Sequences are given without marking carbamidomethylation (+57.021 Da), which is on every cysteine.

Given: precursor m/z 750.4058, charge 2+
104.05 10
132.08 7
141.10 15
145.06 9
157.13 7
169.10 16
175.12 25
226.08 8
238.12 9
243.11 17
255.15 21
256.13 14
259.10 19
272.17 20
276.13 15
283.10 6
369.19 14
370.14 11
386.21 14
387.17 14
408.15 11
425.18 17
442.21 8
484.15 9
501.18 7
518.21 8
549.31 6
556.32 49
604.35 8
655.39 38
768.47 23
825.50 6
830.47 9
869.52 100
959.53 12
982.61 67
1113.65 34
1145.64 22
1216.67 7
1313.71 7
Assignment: SGNQMITLVGINPR, 99%
Mods: none
Chemical formula: C63H110N20O20S
Error: +3.0 ppm
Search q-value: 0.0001
Source protein: P83100 family protein (HMPREF9195_00864, A0AA87NV34)
Residues: 490-503
Observed mass: 1498.797 Da
Identified fragments:
104.05: M immonium
145.06: b2
175.12: y1
243.11: internal NQ
255.15: y2-NH3
259.10: b3
272.17: y2
369.19: y3-NH3
370.14: b4-NH3
386.21: y3
387.17: b4
501.18: b5-NH3
518.21: b5
556.32: y5
655.39: y6
768.47: y7
869.52: y8
982.61: y9
1113.65: y10

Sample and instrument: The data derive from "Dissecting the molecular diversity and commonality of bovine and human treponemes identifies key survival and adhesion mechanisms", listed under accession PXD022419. Conditions of this sample: organism: Treponema sp. T19; material: cell pellet. The digest was prepared with trypsin. Instrument for these spectra: Q Exactive.